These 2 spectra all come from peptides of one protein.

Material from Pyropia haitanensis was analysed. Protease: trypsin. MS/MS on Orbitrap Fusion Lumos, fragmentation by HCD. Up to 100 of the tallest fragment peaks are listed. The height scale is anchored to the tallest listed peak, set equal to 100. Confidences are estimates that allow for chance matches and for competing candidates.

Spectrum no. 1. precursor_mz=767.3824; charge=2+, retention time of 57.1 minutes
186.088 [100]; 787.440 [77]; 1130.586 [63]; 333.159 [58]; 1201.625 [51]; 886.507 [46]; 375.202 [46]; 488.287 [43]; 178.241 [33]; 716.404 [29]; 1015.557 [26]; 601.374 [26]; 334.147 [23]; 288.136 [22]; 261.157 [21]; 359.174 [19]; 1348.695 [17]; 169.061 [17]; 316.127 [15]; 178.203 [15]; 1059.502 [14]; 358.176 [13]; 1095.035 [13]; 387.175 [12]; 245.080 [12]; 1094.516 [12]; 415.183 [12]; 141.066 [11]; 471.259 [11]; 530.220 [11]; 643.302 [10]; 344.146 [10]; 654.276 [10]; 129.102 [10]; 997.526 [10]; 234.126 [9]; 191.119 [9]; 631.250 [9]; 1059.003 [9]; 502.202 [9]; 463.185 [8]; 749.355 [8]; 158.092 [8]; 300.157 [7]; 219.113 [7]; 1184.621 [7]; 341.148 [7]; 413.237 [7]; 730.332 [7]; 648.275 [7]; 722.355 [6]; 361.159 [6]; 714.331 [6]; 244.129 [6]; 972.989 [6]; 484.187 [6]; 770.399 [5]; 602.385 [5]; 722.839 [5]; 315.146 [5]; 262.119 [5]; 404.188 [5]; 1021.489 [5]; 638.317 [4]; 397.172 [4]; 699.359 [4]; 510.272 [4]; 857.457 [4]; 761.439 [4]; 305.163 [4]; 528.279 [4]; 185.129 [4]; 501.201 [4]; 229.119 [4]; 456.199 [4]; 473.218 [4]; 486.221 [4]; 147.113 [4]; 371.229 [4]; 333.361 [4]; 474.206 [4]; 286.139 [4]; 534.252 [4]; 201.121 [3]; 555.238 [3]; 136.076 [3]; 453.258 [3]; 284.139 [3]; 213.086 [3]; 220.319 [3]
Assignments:
147.11,y_1
261.16,y_2
375.20,y_3
488.29,y_4
601.37,y_5
716.40,y_6
787.44,y_7
886.51,y_8
1015.56,y_9
1130.59,y_10
1201.63,y_11
1348.70,y_12
186.09,b_2
333.16,b_3
404.19,b_4
648.28,b_6
244.13,y_2-17
358.18,y_3-17
471.26,y_4-17
699.36,y_6-17
770.40,y_7-17
997.53,y_9-18
169.06,b_2-17
315.15,b_3-18
316.13,b_3-17
387.18,b_4-17
501.20,b_5-18
502.20,b_5-17
631.25,b_6-17
158.09,a_2
305.16,a_3
229.12,int(EV)
234.13,int(NF-28)
245.08,int(DE)
262.12,int(NF)
300.16,int(EVA)
344.15,int(DEV)
415.18,int(ADEV)
463.19,int(FADE)
First choice: ANFADEVADILNNK
Estimated probability: 0.99

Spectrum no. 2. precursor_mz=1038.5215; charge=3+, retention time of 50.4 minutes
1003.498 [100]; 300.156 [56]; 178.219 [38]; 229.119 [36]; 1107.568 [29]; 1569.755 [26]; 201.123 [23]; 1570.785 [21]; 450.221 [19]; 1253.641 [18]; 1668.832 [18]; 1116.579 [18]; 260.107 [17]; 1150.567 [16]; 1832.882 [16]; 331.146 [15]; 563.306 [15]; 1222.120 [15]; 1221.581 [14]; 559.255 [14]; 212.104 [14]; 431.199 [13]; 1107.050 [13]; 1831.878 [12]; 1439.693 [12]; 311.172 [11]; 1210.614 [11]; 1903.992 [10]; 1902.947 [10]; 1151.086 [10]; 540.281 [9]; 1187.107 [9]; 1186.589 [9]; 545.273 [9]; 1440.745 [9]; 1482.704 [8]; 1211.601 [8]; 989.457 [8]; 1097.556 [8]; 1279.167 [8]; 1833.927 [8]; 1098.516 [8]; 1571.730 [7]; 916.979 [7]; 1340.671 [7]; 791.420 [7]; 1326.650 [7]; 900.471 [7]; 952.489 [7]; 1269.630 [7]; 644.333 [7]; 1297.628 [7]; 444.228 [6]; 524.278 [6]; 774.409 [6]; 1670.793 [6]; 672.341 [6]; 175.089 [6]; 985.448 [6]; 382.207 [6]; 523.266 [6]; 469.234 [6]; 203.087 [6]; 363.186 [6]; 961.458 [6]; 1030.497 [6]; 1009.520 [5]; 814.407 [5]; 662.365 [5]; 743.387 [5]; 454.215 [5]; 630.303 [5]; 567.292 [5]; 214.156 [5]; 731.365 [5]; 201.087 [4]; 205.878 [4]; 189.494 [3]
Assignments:
363.19,y_3
450.22,y_4
563.31,y_5
662.37,y_6
791.42,y_7
1003.50,y_9
1116.58,y_10
1253.64,y_11
1569.76,y_14
1668.83,y_15
1831.88,y_16
1902.95,y_17
1107.05,y_20^2+
1150.57,y_21^2+
229.12,b_2
300.16,b_3
431.20,b_4
559.26,b_5
672.34,b_6
743.39,b_7
814.41,b_8
1211.60,b_12
1269.63,y_24-17^2+
201.12,a_2
175.09,int(AM-28)
203.09,int(AM)
212.10,int(PN)
260.11,int(MQ)
311.17,int(PNV)
331.15,int(AMQ)
382.21,int(PNVA)
444.23,int(IAMQ)
545.27,int(PNVAY)
1832.88,y_16 isotope
First choice: DIAMQIAASPNVAYVSTQHIPDEVISSEK
Estimated probability: 0.99

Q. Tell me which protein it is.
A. Multifunctional fusion protein (tsf, M9PRZ8).

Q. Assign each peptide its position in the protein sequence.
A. DIAMQIAASPNVAYVSTQHIPDEVISSEK (98-126), ANFADEVADILNNK (207-220).

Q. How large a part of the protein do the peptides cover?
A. Residues covered: 43; residues in the protein: 220; coverage: 20%.